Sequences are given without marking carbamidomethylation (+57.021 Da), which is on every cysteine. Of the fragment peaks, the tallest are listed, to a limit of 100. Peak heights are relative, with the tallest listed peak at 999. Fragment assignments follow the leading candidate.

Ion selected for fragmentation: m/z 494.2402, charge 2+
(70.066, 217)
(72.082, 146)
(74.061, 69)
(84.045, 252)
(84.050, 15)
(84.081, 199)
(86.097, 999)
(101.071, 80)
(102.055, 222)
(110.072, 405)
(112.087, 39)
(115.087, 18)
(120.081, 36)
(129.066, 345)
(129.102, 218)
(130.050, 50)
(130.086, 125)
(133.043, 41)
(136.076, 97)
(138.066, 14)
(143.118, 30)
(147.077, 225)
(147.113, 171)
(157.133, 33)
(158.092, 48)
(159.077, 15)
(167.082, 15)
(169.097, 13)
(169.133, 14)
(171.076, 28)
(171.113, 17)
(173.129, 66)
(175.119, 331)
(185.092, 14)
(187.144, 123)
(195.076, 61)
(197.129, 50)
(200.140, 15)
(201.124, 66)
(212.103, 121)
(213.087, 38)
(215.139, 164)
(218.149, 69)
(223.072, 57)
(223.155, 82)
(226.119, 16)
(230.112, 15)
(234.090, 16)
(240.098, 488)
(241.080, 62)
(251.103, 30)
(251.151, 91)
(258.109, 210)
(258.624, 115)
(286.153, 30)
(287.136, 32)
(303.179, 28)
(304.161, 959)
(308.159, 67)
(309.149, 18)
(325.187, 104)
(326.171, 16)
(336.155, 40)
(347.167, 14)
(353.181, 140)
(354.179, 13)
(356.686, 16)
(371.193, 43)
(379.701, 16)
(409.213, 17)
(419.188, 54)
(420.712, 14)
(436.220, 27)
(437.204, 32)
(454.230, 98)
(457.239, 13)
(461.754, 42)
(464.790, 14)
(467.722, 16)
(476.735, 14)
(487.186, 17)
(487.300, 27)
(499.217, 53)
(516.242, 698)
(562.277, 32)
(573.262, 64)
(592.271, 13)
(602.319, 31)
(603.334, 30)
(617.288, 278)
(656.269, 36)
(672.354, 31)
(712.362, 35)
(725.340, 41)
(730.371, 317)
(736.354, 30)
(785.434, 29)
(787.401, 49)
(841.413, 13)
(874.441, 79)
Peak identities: 175.119 -> y1 +R; 304.161 -> y2 +E; 419.188 -> y3 +D; 516.242 -> y4 +P; 258.624 -> y4++; 617.288 -> y5 +T; 309.149 -> y5++; 730.371 -> y6 +L; 258.109 -> b2 +EQ; 371.193 -> b3 +L; 158.092 -> y1-NH3; 286.153 -> y2-H2O; 287.136 -> y2-NH3; 499.217 -> y4-NH3; 712.362 -> y6-H2O; 356.686 -> y6-H2O++; 420.712 -> y7-H2O++; 240.098 -> b2-H2O; 241.080 -> b2-NH3; 353.181 -> b3-H2O; 454.230 -> b4-H2O; 102.055 -> a1; 230.112 -> a2; 185.092 -> int. PD-CO; 187.144 -> int. LT-CO; 197.129 -> int. LT-H2O; 213.087 -> int. PD; 215.139 -> int. LT; 70.066 -> Imm-P; 74.061 -> Imm-T; 84.045 -> Imm-E-H2O; 86.097 -> Imm-L/I; 101.071 -> Imm-Q; 112.087 -> Imm-R-NH3
Top hit: EQLTPDER [firm]
PTMs: none
Calculated mass: 986.4669 Da
Explained intensity: 62%
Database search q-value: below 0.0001
Taxon: Myxococcus xanthus
Measured neutral mass: 986.466 Da

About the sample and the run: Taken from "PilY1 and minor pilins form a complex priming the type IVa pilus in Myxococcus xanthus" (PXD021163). Taxon: Myxococcus xanthus DK 1622. Experimental condition: strain: DK1622 derivative. The enzyme used for digestion was trypsin. The mass spectrometer used for acquisition was Q Exactive.